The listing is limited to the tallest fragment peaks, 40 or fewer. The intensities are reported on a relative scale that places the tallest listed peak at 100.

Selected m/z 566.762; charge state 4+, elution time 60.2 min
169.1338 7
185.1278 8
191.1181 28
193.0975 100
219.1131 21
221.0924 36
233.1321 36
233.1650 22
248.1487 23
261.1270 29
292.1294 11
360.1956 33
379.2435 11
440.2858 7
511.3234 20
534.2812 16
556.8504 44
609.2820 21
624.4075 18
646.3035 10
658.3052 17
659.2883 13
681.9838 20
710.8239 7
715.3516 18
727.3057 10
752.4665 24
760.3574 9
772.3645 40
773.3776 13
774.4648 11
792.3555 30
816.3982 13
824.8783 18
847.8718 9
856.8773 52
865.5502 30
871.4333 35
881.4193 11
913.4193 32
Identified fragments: 193.0975 a2, 221.0924 b2, 292.1294 b3, 609.2820 y14(3+), 646.3035 y10(2+), 658.3052 y15(3+), 681.9838 y16(3+), 710.8239 y11(2+), 760.3574 y12-CH4SO(2+), 792.3555 y12(2+), 824.8783 y13-CH4SO(2+), 847.8718 y13-H2O(2+), 856.8773 y13(2+), 881.4193 y14-CH4SO(2+), 913.4193 y14(2+)
First choice: GYAFIEYEHER(+10)DM(ox)HAAYK(+8)
Confidence: 90%
Modifications: a heavy SILAC label on R11, oxidation on M13 and a heavy SILAC label on K18 | Molecular formula: C89[13C]12H140N20[15N]6O31S | Cleavages seen: 7 of 17 | Order not fixed by the main ion series: G1-Y2, H9-K18

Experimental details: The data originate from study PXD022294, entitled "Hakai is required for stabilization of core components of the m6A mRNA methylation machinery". The material is from Drosophila melanogaster. Experimental condition: strain: S2R+; material: cells; silac mix: Hakai knockdown (heavy) vs lacZ control knockdown (light), forward. Digestion enzyme: trypsin. Note that the data were acquired on Q Exactive Plus with HCD fragmentation.